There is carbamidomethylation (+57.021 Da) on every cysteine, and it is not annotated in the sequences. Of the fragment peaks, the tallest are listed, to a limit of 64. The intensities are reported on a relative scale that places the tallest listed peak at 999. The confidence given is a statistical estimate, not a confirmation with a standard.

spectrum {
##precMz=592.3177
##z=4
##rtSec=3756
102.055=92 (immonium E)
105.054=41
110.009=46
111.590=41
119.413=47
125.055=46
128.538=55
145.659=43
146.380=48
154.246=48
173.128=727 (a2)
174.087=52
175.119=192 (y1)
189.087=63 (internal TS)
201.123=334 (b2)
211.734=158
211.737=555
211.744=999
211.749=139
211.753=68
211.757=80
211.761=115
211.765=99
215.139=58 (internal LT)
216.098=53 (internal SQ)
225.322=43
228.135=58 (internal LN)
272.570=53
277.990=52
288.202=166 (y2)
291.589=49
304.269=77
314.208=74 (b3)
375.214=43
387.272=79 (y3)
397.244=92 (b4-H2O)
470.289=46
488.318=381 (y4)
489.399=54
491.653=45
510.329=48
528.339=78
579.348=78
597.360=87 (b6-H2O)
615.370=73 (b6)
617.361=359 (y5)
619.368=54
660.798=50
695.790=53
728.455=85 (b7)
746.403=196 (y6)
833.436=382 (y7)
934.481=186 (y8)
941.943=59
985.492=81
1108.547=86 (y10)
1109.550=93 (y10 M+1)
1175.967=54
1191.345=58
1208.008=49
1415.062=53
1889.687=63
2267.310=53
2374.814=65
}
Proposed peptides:
1) SILTSLLLNSSQSSTSEETVLR as its M+1 isotope, probability 85%
Modifications: none
Share of listed intensity explained: 49%
Observed mass: 2365.242 Da (M+1 peak)

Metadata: Species: Homo sapiens. The sample: strain: U2OS; material: cells; extract: SUMO-modified peptides enriched; method: Q Exactive HF, fractionated; fraction: fraction 6. Protease for the digest: trypsin. Fragmentation = HCD.